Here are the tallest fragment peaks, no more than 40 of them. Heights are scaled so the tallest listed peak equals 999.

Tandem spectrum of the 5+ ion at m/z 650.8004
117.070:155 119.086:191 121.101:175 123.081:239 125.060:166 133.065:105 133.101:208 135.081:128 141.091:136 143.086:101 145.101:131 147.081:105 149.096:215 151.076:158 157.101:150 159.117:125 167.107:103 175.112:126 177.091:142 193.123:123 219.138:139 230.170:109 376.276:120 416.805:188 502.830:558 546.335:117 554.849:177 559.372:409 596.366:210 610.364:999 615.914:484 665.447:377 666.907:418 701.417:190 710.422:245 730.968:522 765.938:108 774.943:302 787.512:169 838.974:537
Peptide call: [TMT6plex]-K[TMT6plex]FVGGSGQISEQIMVLLGDK[TMT6plex]VK[TMT6plex] (99%)
Mods: a TMT 6/10/11-plex tag on the N-terminus, a TMT 6/10/11-plex tag on K1, a TMT 6/10/11-plex tag on K20 and a TMT 6/10/11-plex tag on K22 | Bonds covered: 13 of 21 | Residues whose order the peaks leave open: K1-G7, G18-D19, K20-V21
Fragment annotation:
117.070 155 unassigned
119.086 191 unassigned
121.101 175 unassigned
123.081 239 unassigned
125.060 166 unassigned
133.065 105 unassigned
133.101 208 unassigned
135.081 128 unassigned
141.091 136 unassigned
143.086 101 unassigned
145.101 131 unassigned
147.081 105 unassigned
149.096 215 unassigned
151.076 158 unassigned
157.101 150 unassigned
159.117 125 unassigned
167.107 103 unassigned
175.112 126 unassigned
177.091 142 unassigned
193.123 123 unassigned
219.138 139 unassigned
230.170 109 tag ion
376.276 120 y1
416.805 188 y3 2+
502.830 558 y5 2+
546.335 117 b7 2+
554.849 177 unassigned
559.372 409 y6 2+
596.366 210 unassigned
610.364 999 b8 2+
615.914 484 y7 2+
665.447 377 y8 2+
666.907 418 b9 2+
701.417 190 b10-H2O 2+
710.422 245 b10 2+
730.968 522 y9 2+
765.938 108 b11-H2O 2+
774.943 302 b11 2+
787.512 169 y10 2+
838.974 537 b12 2+

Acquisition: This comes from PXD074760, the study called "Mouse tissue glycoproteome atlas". The origin of the sample is Mus musculus. Experimental condition: strain: C57BL/6N; material: small intestine; extract: glycopeptide enriched (ZIC-HILIC); sex: 5 male and 5 female mice plus pooled reference in one TMT set. Digestion: trypsin. Run on Orbitrap Exploris 240, fragmented with HCD.